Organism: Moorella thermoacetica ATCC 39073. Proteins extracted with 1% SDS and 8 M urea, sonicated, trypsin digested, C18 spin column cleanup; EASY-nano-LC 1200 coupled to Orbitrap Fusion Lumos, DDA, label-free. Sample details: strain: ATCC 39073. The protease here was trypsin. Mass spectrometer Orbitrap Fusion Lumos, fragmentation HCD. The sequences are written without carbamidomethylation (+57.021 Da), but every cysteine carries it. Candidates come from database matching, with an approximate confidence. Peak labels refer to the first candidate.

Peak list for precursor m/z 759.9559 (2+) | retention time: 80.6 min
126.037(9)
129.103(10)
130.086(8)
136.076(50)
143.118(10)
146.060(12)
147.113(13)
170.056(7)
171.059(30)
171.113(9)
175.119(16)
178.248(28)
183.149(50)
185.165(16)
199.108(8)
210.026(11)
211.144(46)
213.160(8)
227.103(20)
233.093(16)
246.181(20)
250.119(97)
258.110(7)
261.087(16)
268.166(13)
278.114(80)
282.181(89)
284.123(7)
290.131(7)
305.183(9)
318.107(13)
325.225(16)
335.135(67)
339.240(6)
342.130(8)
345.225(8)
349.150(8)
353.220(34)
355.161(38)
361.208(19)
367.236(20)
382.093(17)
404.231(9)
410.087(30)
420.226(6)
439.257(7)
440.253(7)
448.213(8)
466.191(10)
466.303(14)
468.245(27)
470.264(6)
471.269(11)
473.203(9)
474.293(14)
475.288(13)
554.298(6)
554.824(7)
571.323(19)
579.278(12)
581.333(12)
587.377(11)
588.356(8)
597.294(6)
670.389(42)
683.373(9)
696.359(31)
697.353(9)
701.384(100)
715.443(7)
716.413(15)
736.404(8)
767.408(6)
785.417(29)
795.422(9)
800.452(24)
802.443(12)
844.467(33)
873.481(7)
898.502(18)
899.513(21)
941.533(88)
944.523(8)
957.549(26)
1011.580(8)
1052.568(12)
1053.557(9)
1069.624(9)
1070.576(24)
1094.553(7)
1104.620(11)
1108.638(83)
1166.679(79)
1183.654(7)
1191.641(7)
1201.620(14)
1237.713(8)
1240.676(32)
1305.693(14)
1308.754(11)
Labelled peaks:
147.11: y(1) +K
305.18: y(3) +TG
475.29: y(5) +GL
701.38: y(7) +PE
800.45: y(8) +V
899.51: y(9) +V
1069.62: y(11) +GL
1166.68: y(12) +P
1237.71: y(13) +A
1308.75: y(14) +A
211.14: b(2) +PL
282.18: b(3) +A
353.22: b(4) +A
129.10: y(1)-18
130.09: y(1)-17
683.37: y(7)-18
183.15: a(2)
325.23: a(4)
268.17: int. PGL
284.12: int. PEG
367.24: int. PGLV
466.30: int. PGLVV
First choice: PLAAPGLVVPEGLTGK [0.90]
Chemical formula: C70H119N17O20
Calculated monoisotopic mass: 1517.8817 Da
Error: +10.2 ppm
Explained intensity: 29%
Cleavages seen: 10 of 15
Order not fixed by the main ion series: P1-L2, G6-L7, P10-E11, G12-L13, T14-G15